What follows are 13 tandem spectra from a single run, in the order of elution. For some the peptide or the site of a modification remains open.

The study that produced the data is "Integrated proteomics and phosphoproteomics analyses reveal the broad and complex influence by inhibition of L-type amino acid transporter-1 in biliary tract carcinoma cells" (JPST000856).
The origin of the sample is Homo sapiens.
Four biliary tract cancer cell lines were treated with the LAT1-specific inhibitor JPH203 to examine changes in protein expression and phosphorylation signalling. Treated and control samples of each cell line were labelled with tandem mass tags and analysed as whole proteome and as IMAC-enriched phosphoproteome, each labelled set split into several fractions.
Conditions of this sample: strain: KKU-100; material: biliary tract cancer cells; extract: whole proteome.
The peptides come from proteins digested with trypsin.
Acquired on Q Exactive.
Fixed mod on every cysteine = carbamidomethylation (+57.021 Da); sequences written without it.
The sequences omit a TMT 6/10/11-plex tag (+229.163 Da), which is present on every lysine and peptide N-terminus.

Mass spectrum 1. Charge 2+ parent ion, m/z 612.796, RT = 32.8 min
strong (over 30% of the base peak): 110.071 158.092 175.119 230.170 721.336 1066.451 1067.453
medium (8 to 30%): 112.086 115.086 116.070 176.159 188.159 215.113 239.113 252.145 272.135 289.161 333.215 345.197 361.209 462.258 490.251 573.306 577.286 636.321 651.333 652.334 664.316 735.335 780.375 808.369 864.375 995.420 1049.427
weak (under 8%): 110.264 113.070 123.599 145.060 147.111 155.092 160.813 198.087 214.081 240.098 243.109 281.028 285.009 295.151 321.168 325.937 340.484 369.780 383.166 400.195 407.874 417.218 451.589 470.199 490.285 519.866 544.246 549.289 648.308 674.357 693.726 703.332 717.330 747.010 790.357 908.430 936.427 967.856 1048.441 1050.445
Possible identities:
1) MESSGSQGGR | 0.99
PTMs: only the fixed ones
Formula: C44[13C]4H82N15[15N]O19S
Matched intensity: 54%
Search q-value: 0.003
Specificity: one end was not made by the enzyme
Annotation: 230.170 is tag ion | 158.092 is y1-17 | 175.119 is y1 | 721.336 is b5 | 490.251 is b2 | 735.335 is y8 | 361.209 is b1 | 577.286 is b3 | 664.316 is b4 | 864.375 is y9 | 808.369 is b6 | 333.215 is a1 | 780.375 is a6 | 215.113 is y2-17 | 272.135 is y3-17 | 112.086 is Imm-R-17 | 462.258 is a2 | 636.321 is a4 | 289.161 is y3 | 544.246 is y6-17 | 790.357 is b6-18 | 648.308 is y7 | 417.218 is y4 | 717.330 is y8-18 | 908.430 is a7 | 549.289 is a3 | 400.195 is y4-17 | 936.427 is b7 | 703.332 is b5-18 | 243.109 is int(QGG)

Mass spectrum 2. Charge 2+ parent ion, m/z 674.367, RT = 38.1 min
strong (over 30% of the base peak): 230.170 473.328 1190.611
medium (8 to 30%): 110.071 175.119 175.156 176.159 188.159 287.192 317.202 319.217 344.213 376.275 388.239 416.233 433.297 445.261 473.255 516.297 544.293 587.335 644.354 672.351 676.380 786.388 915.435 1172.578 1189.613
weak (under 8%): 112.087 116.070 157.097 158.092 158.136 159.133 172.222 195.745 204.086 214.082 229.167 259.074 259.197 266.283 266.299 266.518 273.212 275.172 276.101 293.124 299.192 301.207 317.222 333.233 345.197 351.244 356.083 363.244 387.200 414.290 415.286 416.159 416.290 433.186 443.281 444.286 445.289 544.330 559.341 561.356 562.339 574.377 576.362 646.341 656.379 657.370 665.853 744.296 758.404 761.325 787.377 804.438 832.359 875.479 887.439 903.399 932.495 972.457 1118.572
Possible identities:
1) GEGAQN[Deamidated]QGK | 0.70
2) GEGAQNQ[Deamidated]GK | 0.25
The peaks do not settle the modification site.
Annotation, taking the likeliest candidate: 230.170 is tag ion | 516.297 is a4 | 433.297 is y2 | 376.275 is y1 | 473.255 is b3 | 416.233 is b2 | 544.293 is b4 | 388.239 is a2 | 287.192 is b1 | 676.380 is y4 | 672.351 is b5 | 445.261 is a3 | 915.435 is b7 | 644.354 is a5 | 932.495 is y7 | 972.457 is b8 | 804.438 is y5 | 787.377 is b6 | 561.356 is y3 | 415.286 is y2-18 | 887.439 is a7 | 875.479 is y6 | 544.330 is y3-17 | 259.197 is a1 | 665.853 is p-17^2

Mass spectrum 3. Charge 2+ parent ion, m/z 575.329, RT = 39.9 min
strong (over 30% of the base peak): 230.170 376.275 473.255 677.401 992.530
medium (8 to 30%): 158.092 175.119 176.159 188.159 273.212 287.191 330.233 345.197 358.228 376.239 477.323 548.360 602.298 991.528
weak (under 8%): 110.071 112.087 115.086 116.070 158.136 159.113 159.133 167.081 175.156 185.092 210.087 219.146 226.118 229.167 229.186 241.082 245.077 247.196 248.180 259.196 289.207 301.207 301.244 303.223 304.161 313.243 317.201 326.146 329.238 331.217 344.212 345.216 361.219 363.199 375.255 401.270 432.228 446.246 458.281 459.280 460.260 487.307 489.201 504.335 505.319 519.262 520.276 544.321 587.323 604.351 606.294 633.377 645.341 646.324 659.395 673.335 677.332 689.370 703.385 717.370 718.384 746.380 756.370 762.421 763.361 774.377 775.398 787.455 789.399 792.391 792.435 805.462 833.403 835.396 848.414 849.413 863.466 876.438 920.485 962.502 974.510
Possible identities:
1) GAN[Deamidated]EATK | 0.99
PTMs: deamidation on N3
Formula: C43[13C]8H86N10[15N]2O17
Matched intensity: 46%
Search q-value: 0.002
Annotation: 230.170 is tag ion | 473.255 is b3 | 677.401 is y4 | 376.275 is y1 | 358.228 is b2 | 287.191 is b1 | 602.298 is b4 | 330.233 is a2 | 548.360 is y3 | 477.323 is y2 | 774.377 is b6 | 792.435 is y5 | 659.395 is y4-18 | 259.196 is a1 | 673.335 is b5 | 863.466 is y6 | 645.341 is a5 | 775.398 is y5-17 | 756.370 is b6-18

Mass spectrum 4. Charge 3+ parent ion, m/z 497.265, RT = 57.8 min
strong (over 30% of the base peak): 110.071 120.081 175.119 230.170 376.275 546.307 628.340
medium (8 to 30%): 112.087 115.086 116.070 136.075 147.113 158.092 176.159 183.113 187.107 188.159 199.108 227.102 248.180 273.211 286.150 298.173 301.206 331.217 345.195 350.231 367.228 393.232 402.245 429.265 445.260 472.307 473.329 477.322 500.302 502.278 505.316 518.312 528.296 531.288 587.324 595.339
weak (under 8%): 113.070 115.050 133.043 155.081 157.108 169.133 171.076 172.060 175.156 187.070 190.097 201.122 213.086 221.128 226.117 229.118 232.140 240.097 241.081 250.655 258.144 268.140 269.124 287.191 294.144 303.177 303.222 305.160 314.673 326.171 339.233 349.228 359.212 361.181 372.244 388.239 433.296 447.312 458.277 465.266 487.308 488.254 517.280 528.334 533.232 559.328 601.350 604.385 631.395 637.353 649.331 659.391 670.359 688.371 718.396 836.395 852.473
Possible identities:
1) TGGTLSDPEVQR as its M+1 isotope | 0.90
PTMs: only the fixed ones
Formula: C59[13C]4H106N17[15N]O23
Matched intensity: 36%
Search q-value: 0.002
Annotation: 230.170 is tag ion | 175.119 is y1 | 628.340 is y5 | 546.307 is b4 | 158.092 is y1-17 | 518.312 is a4 | 445.260 is b3 | 531.288 is y4 | 528.296 is b4-18 | 402.245 is y3 | 331.217 is b1 | 112.087 is Imm-R-17 | 286.150 is y2-17 | 388.239 is b2 | 303.222 is a1 | 314.673 is y5^2 | 303.177 is y2 | 157.108 is y1-18 | 659.391 is b5 | 326.171 is int(PEV) | 631.395 is a5

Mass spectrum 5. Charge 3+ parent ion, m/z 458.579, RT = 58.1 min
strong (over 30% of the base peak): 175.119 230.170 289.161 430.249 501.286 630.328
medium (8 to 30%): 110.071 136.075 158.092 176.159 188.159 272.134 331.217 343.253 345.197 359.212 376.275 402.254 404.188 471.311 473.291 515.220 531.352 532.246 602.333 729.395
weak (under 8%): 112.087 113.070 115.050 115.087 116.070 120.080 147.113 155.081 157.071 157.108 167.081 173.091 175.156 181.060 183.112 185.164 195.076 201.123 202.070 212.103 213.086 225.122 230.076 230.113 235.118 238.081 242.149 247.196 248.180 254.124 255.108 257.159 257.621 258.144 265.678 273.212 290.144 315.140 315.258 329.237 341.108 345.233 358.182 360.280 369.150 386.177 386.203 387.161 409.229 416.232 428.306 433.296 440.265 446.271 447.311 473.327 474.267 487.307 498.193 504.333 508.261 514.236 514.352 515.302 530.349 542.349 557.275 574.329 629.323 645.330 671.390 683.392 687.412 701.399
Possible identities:
1) EAAEVLQN[Deamidated]NR | 0.95
PTMs: deamidation on N8
Formula: C54[13C]4H97N16[15N]O21
Matched intensity: 65%
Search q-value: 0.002
Annotation: 630.328 is b4 | 289.161 is y2 | 230.170 is tag ion | 501.286 is b3 | 430.249 is b2 | 175.119 is y1 | 602.333 is a4 | 272.134 is y2-17 | 359.212 is b1 | 532.246 is y4 | 404.188 is y3 | 729.395 is b5 | 473.291 is a3 | 515.220 is y4-17 | 402.254 is a2 | 158.092 is y1-17 | 331.217 is a1 | 387.161 is y3-17 | 645.330 is y5 | 112.087 is Imm-R-17 | 701.399 is a5 | 508.261 is y9^2 | 514.236 is y4-18 | 386.177 is y3-18 | 242.149 is int(LQ) | 157.108 is y1-18 | 230.076 is int(N[Deamidated]N)

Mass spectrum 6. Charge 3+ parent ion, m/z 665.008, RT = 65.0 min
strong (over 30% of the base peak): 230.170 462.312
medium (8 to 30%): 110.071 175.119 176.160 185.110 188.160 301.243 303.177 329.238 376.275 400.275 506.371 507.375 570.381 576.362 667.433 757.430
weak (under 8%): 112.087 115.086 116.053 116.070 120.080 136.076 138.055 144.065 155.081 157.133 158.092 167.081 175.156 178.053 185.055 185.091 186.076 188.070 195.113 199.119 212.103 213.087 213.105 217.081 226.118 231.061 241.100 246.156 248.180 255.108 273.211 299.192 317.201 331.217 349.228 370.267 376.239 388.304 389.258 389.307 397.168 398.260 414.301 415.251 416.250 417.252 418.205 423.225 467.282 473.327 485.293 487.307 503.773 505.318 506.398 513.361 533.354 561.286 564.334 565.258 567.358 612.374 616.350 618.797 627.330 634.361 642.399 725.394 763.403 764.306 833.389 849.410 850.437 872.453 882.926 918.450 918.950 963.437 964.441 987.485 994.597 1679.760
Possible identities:
1) VALEN[Deamidated]DDRSEEEK | 0.99
PTMs: deamidation on N5
Formula: C77[13C]8H139N19[15N]2O33
Matched intensity: 37%
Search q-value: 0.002
Annotation: 230.170 is tag ion | 376.275 is y1 | 329.238 is b1 | 400.275 is b2 | 301.243 is a1 | 757.430 is b5 | 505.318 is y2 | 872.453 is b6 | 850.437 is y5 | 513.361 is b3 | 642.399 is b4 | 634.361 is y3 | 503.773 is y6^2 | 616.350 is y3-18 | 561.286 is y7^2 | 618.797 is y8^2 | 112.087 is Imm-R-17 | 987.485 is b7 | 487.307 is y2-18 | 763.403 is y4

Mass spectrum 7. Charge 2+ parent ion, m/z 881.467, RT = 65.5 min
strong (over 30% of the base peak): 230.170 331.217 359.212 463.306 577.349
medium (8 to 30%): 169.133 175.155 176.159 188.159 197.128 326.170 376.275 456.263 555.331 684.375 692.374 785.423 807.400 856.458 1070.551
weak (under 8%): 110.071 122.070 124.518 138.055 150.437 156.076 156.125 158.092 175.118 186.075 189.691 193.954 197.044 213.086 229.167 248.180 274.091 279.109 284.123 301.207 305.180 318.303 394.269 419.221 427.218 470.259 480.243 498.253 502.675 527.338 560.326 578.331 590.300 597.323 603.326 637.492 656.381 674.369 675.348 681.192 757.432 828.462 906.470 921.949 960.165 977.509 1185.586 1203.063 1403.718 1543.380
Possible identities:
1) EPVETAVDN[Deamidated]NSK | 0.99
PTMs: deamidation on N9
Formula: C69[13C]8H126N16[15N]2O28
Matched intensity: 80%
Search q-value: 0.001
Annotation: 230.170 is tag ion | 359.212 is b1 | 577.349 is y3 | 331.217 is a1 | 463.306 is y2 | 376.275 is y1 | 692.374 is y4 | 807.400 is y5 | 684.375 is b4 | 169.133 is int(PV-28) | 326.170 is int(PVE) | 456.263 is b2 | 785.423 is b5 | 555.331 is b3 | 1070.551 is b8 | 856.458 is b6 | 197.128 is int(PV) | 527.338 is a3 | 906.470 is y6 | 1403.718 is y11 | 656.381 is a4 | 427.218 is int(PVET) | 560.326 is y3-17 | 1185.586 is b9 | 977.509 is y7 | 828.462 is a6 | 498.253 is int(PVETA) | 675.348 is y4-17 | 757.432 is a5 | 597.323 is int(PVETAV) | 674.369 is y4-18

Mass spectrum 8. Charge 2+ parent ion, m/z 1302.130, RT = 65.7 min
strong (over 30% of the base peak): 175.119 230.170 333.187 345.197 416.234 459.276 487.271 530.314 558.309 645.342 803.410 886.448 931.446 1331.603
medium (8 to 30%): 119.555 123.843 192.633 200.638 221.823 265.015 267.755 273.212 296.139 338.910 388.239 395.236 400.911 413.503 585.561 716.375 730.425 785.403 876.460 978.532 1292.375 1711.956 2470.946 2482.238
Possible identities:
1) DAAASASTPAQAPTSDSPVAEDASR as its M+1 isotope | 0.90
PTMs: only the fixed ones
Formula: C103[13C]4H173N30[15N]O44
Matched intensity: 67%
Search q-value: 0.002
Annotation: 487.271 is b3 | 333.187 is y3 | 558.309 is b4 | 345.197 is b1 | 931.446 is y9 | 416.234 is b2 | 645.342 is b5 | 1331.603 is y13 | 175.119 is y1 | 530.314 is a4 | 886.448 is b8-18 | 230.170 is tag ion | 803.410 is b7 | 459.276 is a3 | 388.239 is a2 | 716.375 is b6 | 785.403 is b7-18

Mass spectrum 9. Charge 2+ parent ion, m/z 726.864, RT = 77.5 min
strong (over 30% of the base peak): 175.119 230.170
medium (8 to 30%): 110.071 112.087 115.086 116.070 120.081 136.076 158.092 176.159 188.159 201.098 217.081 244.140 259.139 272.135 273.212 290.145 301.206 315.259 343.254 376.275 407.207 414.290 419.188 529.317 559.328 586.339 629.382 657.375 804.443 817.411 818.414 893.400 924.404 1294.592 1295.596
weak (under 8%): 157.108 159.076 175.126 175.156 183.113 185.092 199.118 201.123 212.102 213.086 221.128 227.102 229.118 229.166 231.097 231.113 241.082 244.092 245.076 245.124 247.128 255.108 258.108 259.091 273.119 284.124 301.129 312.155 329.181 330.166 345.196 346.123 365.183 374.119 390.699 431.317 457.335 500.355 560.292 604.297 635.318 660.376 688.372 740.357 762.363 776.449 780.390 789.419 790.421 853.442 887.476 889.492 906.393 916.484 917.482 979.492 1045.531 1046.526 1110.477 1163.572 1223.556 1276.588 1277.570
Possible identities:
1) ALDGAFTEEN[Deamidated]R | 0.99
PTMs: deamidation on N10
Formula: C59[13C]4H98N15[15N]O23
Matched intensity: 51%
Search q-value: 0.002
Annotation: 230.170 is tag ion | 175.119 is y1 | 301.206 is b1 | 529.317 is b3 | 158.092 is y1-17 | 120.081 is Imm-F | 657.375 is b5 | 290.145 is y2 | 924.404 is y8 | 586.339 is b4 | 273.212 is a1 | 112.087 is Imm-R-17 | 272.135 is y2-18 | 629.382 is a5 | 804.443 is b6 | 414.290 is b2 | 419.188 is y3 | 273.119 is y2-17 | 776.449 is a6 | 157.108 is y1-18 | 244.092 is int(DGA) | 887.476 is b7-18 | 374.119 is int(EEN[Deamidated]) | 1163.572 is b9 | 906.393 is y8-18

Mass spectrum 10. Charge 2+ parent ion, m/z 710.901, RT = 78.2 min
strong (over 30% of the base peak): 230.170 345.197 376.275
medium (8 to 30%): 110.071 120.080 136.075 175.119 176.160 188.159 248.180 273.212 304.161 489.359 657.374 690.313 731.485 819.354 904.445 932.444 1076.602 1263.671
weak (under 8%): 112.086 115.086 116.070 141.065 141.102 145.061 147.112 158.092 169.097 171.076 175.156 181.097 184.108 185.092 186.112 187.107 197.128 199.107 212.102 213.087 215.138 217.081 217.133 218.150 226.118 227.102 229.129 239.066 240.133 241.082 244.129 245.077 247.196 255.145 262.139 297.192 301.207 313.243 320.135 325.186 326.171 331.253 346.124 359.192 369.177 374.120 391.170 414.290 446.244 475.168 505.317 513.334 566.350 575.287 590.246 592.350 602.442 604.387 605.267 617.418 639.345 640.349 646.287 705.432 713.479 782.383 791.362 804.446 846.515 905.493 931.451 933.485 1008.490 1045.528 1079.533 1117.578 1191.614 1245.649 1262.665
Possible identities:
1) N[Deamidated]TEDEILK | 0.99
PTMs: deamidation on N1
Formula: C56[13C]8H107N11[15N]2O22
Matched intensity: 49%
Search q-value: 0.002
Annotation: 230.170 is tag ion | 345.197 is b1 | 376.275 is y1 | 819.354 is b5 | 690.313 is b4 | 489.359 is y2 | 1076.602 is y7 | 932.444 is b6 | 731.485 is y4 | 904.445 is a6 | 1045.528 is b7 | 602.442 is y3 | 446.244 is b2 | 791.362 is a5 | 846.515 is y5 | 575.287 is b3 | 346.124 is int(TED) | 475.168 is int(TEDE) | 374.120 is int(EDE) | 713.479 is y4-18

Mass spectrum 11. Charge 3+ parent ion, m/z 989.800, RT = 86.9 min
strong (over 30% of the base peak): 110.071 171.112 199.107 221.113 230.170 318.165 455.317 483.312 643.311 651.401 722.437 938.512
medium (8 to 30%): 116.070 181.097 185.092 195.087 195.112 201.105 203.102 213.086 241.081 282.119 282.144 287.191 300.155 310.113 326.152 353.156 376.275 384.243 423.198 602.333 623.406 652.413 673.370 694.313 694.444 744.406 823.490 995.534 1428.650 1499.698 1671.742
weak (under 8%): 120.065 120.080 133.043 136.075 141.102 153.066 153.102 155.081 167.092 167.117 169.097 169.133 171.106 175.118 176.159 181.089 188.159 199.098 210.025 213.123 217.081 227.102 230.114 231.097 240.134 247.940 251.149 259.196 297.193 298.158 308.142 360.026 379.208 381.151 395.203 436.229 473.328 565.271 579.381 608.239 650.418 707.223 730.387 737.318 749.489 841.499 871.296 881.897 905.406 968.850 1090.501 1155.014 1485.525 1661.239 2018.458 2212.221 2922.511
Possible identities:
1) GPVPAATN[Deamidated]GCTGDANGHLQEEPPM[Oxidation]PTT as its M+2 isotope | 0.90
PTMs: deamidation on N8 and oxidation on M24
Formula: C120[13C]4H194N33[15N]O46S2
Matched intensity: 64%
Annotation: 483.312 is b3 | 199.107 is int(PT) | 455.317 is a3 | 110.071 is Imm-H | 318.165 is y3 | 171.112 is int(PT-28) | 230.170 is tag ion | 938.512 is b8 | 722.437 is b6 | 651.401 is b5 | 221.113 is y2 | 623.406 is a5 | 823.490 is b7 | 287.191 is b1 | 203.102 is y2-18 | 1428.650 is b13 | 195.112 is int(PP) | 995.534 is b9 | 181.097 is int(PT-18) | 384.243 is b2 | 195.087 is int(GH) | 300.155 is y3-18 | 694.444 is a6 | 1499.698 is b14 | 227.102 is int(EP) | 436.229 is int(GHLQ) | 169.097 is int(PA) | 120.065 is y1 | 167.092 is int(GH-28) | 141.102 is int(PA-28) | 133.043 is Imm-C(cam) | 240.134 is int(PAA) | 251.149 is int(HL) | 167.117 is int(PP-28) | 217.081 is int(TN[Deamidated]) | 379.208 is int(HLQ) | 259.196 is a1

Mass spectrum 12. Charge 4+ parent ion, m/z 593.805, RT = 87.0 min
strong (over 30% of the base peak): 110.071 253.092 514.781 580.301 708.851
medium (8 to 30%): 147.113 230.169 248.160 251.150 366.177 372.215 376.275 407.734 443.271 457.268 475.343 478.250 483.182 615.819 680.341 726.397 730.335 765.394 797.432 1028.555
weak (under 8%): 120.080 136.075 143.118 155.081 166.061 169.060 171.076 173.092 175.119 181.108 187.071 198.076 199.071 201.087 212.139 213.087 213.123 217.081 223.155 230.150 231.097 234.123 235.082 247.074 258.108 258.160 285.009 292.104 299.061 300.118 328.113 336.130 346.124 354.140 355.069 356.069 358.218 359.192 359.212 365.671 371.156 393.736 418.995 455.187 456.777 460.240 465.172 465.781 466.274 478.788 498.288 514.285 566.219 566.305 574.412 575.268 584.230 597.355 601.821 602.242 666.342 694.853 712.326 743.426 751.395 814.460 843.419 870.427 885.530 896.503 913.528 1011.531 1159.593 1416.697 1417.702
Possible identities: no confident match

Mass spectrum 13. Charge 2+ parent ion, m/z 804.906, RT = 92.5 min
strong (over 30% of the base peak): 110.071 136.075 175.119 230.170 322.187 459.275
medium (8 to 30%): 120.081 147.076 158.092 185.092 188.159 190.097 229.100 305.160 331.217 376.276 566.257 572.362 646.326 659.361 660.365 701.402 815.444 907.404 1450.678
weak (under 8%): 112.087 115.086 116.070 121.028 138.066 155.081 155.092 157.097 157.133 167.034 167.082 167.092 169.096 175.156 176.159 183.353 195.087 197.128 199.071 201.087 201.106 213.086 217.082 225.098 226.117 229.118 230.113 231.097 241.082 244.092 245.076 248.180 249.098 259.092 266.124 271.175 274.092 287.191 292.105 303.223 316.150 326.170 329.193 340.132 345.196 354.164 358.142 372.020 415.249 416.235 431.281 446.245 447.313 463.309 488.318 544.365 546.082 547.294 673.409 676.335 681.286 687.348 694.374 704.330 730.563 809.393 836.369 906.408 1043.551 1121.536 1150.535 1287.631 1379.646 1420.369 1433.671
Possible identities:
1) TQIENIDEDFR | 0.99
PTMs: only the fixed ones
Formula: C66[13C]4H110N17[15N]O25
Matched intensity: 45%
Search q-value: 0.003
Specificity: one end was not made by the enzyme
Annotation: 322.187 is y2 | 230.170 is tag ion | 175.119 is y1 | 459.275 is b2 | 120.081 is Imm-F | 331.217 is b1 | 158.092 is y1-17 | 701.402 is b4 | 815.444 is b5 | 305.160 is y2-17 | 572.362 is b3 | 566.257 is y4 | 544.365 is a3 | 1043.551 is b7 | 303.223 is a1 | 112.087 is Imm-R-17 | 431.281 is a2 | 1287.631 is b9 | 681.286 is y5 | 1150.535 is y9 | 673.409 is a4